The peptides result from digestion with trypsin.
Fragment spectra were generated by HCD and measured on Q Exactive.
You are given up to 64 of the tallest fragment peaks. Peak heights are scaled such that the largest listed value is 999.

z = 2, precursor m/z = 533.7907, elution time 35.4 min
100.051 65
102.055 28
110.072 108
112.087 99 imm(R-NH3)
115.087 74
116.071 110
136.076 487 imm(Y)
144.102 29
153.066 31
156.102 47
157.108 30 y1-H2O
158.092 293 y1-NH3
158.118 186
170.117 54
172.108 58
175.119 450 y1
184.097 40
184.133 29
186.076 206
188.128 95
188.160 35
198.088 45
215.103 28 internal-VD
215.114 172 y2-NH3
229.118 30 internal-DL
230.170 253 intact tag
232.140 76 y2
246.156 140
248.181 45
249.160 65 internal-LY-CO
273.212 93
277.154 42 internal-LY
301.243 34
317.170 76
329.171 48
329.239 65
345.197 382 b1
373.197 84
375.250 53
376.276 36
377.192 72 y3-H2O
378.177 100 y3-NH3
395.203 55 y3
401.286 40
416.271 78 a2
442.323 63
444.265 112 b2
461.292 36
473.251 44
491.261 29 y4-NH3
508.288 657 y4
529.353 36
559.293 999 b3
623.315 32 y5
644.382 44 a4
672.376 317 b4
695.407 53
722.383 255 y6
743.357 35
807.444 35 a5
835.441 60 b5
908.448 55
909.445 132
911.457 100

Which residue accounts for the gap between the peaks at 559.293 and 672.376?
Measured gap 113.083 versus residue mass 113.084: a match to leucine or isoleucine (L/I).

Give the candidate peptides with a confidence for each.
{"[TMT6plex]-DVDLYGR": 0.99}

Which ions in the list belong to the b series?
b1, b2, b3, b4 and b5.